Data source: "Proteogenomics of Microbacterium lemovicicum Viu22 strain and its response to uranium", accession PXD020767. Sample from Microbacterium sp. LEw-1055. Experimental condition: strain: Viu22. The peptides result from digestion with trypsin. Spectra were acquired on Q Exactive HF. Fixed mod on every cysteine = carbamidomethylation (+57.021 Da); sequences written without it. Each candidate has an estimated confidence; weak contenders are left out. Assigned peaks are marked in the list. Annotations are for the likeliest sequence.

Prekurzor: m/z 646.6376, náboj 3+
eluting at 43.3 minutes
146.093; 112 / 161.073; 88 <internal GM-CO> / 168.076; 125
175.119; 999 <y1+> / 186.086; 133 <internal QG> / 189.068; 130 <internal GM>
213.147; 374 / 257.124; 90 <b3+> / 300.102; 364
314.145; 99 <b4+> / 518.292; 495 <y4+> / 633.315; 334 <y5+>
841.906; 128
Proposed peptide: GAQGMASTTSAARDDLTER
Assignment confidence: 0.90
Mods: none; Calculated monoisotopic mass: 1936.8909 Da; Precursor mass error: +0.1 ppm; Matched intensity: 68%; Order not shown by the fragments: G1-Q3, M5-D14, L16-E18